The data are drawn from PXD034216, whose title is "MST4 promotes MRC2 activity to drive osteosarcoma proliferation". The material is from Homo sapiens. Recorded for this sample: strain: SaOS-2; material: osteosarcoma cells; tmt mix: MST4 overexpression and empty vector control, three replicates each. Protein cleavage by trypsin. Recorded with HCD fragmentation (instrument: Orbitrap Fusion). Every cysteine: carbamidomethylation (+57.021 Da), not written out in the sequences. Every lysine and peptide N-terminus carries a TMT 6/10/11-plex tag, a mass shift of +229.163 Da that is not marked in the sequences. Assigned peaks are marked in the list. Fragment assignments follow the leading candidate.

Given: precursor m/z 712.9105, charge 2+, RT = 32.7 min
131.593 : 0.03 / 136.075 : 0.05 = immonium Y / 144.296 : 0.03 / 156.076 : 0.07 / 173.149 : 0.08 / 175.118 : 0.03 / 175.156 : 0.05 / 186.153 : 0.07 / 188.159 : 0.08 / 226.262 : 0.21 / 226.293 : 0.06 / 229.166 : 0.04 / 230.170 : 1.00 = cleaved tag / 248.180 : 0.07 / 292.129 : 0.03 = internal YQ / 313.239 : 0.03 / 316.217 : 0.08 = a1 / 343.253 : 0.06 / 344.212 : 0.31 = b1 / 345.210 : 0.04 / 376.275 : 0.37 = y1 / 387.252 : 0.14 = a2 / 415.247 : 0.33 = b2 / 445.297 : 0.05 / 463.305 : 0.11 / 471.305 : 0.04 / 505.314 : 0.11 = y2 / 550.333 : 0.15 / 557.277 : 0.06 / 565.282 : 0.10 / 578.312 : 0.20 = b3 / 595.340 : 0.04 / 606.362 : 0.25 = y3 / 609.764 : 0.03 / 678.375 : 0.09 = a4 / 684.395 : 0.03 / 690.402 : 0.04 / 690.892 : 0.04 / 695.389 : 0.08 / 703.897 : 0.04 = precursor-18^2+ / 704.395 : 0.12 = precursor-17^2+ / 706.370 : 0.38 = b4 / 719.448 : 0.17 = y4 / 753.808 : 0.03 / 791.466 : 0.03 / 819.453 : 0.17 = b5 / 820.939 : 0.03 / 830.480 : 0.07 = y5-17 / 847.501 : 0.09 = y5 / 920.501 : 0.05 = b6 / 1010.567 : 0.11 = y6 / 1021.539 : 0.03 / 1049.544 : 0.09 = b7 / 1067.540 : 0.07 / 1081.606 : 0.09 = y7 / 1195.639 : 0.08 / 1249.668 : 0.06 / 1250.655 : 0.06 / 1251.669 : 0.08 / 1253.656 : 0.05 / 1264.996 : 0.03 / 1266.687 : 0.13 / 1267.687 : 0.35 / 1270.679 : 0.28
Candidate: NAYQLTEK
Reliability: 0.99
Close rivals: n/a
Modified residues: only the fixed ones; Theoretical neutral mass: 1423.8077 Da; Matched intensity: 59%; Cleavages seen: 7 of 7; Observed mass: 1423.806 Da; Order not shown by the fragments: none